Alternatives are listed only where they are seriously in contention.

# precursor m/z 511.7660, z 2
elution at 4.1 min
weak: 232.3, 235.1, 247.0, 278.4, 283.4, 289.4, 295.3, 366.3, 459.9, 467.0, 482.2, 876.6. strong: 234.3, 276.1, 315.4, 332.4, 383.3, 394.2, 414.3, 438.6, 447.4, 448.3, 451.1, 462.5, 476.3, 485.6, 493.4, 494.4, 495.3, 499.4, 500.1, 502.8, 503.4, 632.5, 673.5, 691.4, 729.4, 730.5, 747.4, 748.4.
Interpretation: FKDGKDGQK
Confidence: almost certain, 99%
Chemical formula: C44H71N13O15
Backbone bonds with an ion: 6 of 8
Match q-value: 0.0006
Measured neutral mass: 1021.517 Da
Residues the ladder does not order: F1-K2, G7-Q8
Peak identities:
- b2, 276.1
- y3, 332.4
- y4, 447.4
- b4, 448.3
- precursor-18^2+, 502.8
- y6, 632.5
- b6-18, 673.5
- b6, 691.4
- y7-18, 729.4
- y7, 747.4
- b8, 876.6

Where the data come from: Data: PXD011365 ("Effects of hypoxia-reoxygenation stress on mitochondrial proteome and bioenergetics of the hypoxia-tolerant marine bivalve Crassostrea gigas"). The sample was obtained from Magallana gigas. The digest was prepared with trypsin. Fragmentation | CID. Fragment m/z values are accurate only to about 0.5.